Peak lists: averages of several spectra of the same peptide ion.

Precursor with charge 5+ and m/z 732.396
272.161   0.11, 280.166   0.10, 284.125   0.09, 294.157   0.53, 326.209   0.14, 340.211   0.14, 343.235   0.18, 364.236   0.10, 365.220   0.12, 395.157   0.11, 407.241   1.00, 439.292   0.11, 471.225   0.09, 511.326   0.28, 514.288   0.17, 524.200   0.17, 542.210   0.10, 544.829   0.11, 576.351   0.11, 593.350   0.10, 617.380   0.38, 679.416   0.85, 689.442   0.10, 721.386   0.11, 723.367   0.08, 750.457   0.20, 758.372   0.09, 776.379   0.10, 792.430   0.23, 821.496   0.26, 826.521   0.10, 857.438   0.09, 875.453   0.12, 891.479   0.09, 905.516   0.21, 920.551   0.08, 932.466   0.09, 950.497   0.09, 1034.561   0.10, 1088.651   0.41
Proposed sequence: TNSSSSVLVGPLFGSSAPAPVTVGNTAAPAVAAPAPAPVK (90%)
Modifications: none; Molecular formula: C163H265N43O52; Intensity explained: 43%; Cleavages seen: 10 of 39; Protein's organism: Escherichia coli; Residues the ladder does not order: T1-L8, P11-A28, P29-A30, P34-A35, P36-A37, P38-K40
Matched peaks:
272.161   0.11 (unknown), 280.166   0.10 (unknown), 284.125   0.09 (unknown), 294.157   0.53 (unknown), 326.209   0.14 (y3-NH3+), 340.211   0.14 (y7++), 343.235   0.18 (y3+), 364.236   0.10 (unknown), 365.220   0.12 (int PAPV), 395.157   0.11 (unknown), 407.241   1.00 (unknown), 439.292   0.11 (unknown), 471.225   0.09 (unknown), 511.326   0.28 (y5+), 514.288   0.17 (unknown), 524.200   0.17 (unknown), 542.210   0.10 (unknown), 544.829   0.11 (y12++), 576.351   0.11 (unknown), 593.350   0.10 (unknown), 617.380   0.38 (unknown), 679.416   0.85 (y7+), 689.442   0.10 (unknown), 721.386   0.11 (unknown), 723.367   0.08 (unknown), 750.457   0.20 (y8+), 758.372   0.09 (b8-H2O+), 776.379   0.10 (b8+), 792.430   0.23 (unknown), 821.496   0.26 (y9+), 826.521   0.10 (unknown), 857.438   0.09 (b9-H2O+), 875.453   0.12 (b9+), 891.479   0.09 (unknown), 905.516   0.21 (unknown), 920.551   0.08 (y10+), 932.466   0.09 (b10+), 950.497   0.09 (unknown), 1034.561   0.10 (unknown), 1088.651   0.41 (y12+)

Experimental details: Sample species: Escherichia coli. Fragmentation = HCD.